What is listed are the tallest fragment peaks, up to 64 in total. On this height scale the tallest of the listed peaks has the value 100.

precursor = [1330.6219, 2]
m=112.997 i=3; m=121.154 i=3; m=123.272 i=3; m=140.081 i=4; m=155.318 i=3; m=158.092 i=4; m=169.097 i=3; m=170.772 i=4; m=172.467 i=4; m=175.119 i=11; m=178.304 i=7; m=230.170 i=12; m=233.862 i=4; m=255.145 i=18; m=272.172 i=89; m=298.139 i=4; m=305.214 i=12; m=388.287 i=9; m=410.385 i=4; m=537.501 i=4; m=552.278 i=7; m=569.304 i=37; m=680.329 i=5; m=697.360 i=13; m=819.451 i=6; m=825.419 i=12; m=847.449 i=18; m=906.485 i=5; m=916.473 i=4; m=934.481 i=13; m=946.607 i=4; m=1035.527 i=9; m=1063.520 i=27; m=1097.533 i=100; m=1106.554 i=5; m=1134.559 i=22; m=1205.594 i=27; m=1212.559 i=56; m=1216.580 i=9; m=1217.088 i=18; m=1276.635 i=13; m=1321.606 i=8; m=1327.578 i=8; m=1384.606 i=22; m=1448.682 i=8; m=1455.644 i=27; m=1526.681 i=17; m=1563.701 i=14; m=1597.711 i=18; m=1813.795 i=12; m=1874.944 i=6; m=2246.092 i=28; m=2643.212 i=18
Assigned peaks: {"y1 +R": 175.119, "y2 +P": 272.172, "y5 +PAE": 569.304, "y6 +Q": 697.360, "y7 +Q": 825.419, "y10 +GSQ": 1097.533, "y11 +D": 1212.559, "y12 +D": 1327.578, "y13 +G": 1384.606, "y14 +A": 1455.644, "y15 +A": 1526.681, "y16 +A": 1597.711, "y18 +SE": 1813.795, "y19 +K[+304.2071]": 2246.092, "y21^2 +AD": 1216.580, "b5": 847.449, "b6 +S": 934.481, "b7 +E": 1063.520, "b8 +A": 1134.559, "b9 +A": 1205.594, "b10 +A": 1276.635, "b12 +GD": 1448.682, "b13 +D": 1563.701, "y1-NH3": 158.092, "y2-NH3": 255.145, "y5-NH3": 552.278, "y6-NH3": 680.329, "b6-H2O": 916.473, "a5": 819.451, "a6": 906.485, "a7": 1035.527, "prec-H2O^2": 1321.606, "PA internal": 169.097, "PAE internal": 298.139, "intact tag": 305.214, "y21^2 isotope": 1217.088}
Best match: [+42.0106]-ADADK[+304.2071]SEAAAGDDGSQQQPAEPR (near certain, 99%)
Error: +0.4 ppm
Organism: Mus musculus
Observed mass: 2659.229 Da

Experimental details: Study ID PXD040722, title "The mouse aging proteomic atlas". Sampled organism(s): Mus musculus. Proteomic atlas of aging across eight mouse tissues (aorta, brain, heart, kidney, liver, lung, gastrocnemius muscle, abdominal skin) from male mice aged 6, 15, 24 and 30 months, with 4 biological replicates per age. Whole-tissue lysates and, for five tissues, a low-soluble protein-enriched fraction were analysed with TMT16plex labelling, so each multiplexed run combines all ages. The sample: strain: C57BL/6J; genotype: wild type; mixed in run: ages 6, 15, 24 and 30 months. Protein cleavage by trypsin. Instrument for these spectra: Orbitrap Fusion Lumos.